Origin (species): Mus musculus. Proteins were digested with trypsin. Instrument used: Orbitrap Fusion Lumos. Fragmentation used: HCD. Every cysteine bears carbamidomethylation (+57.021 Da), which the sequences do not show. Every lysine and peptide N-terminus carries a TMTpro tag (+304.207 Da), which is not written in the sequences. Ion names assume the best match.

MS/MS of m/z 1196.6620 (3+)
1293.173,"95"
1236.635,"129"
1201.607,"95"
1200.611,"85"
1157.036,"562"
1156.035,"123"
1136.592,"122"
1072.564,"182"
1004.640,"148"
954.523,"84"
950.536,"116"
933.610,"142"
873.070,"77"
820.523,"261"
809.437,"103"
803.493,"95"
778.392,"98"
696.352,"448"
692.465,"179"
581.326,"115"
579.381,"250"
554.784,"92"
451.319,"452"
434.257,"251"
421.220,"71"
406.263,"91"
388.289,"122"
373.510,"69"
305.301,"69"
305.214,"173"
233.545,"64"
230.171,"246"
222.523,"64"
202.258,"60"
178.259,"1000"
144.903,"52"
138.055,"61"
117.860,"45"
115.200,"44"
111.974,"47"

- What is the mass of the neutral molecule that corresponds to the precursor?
  Multiplying (m/z − 1.00728) by 3 gives a neutral mass of 3586.964 Da.

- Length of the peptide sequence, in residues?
  It contains 23 residues.

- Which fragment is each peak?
  y1 +K: 451.32
y2 +Q: 579.38
y3 +L: 692.47
y4 +Q: 820.52
y5 +L: 933.61
y6 +A: 1004.64
b1 +E: 434.26
b2 +F: 581.33
b3 +D: 696.35
b4 +I: 809.44
b14^2: 1136.59
b15^2 +Q: 1200.61
y4-17: 803.49
a1: 406.26
cleaved tag: 305.21

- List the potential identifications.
  #1 EFDISQQNSKIEDEQALALQLQK	99%